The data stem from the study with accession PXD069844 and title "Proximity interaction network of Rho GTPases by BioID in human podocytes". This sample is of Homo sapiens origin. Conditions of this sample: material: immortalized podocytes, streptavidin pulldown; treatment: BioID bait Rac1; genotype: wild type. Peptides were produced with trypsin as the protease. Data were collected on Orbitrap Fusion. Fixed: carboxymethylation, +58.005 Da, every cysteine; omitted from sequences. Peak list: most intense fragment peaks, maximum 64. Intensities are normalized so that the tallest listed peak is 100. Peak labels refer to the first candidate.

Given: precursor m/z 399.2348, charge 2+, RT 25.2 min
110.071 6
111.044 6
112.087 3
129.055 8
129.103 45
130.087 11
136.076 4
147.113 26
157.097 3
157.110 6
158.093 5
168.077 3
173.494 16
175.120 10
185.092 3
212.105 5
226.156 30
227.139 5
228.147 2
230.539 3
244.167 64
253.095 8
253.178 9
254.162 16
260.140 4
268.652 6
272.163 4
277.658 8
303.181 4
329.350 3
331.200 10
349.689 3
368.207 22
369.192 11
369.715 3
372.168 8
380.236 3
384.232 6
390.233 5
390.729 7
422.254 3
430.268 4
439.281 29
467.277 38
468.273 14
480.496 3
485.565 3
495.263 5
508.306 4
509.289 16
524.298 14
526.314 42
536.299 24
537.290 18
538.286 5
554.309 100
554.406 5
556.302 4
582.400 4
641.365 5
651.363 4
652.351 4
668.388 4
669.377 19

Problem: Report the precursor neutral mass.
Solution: Computed: 796.455 Da. Method: (m/z − 1.00728) × 2.

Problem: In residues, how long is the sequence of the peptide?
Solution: 7 residues in total.

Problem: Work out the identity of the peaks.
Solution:
147.113  y1
244.167  y2
331.200  y3
430.268  y4
641.365  y6
254.162  b2
368.207  b3
467.277  b4
554.309  b5
277.658  b5^2
651.363  b6
129.103  y1-H2O
130.087  y1-NH3
226.156  y2-H2O
227.139  y2-NH3
536.299  b5-H2O
268.652  b5-H2O^2
439.281  a4
526.314  a5
390.233  precursor-H2O^2
390.729  precursor-NH3^2
157.097  int. SP-CO
185.092  int. SP
212.105  int. PN
495.263  int. PNVSP
112.087  imm R-NH3

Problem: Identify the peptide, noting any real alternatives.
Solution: RPNVSPK
Confidence in the match: 99%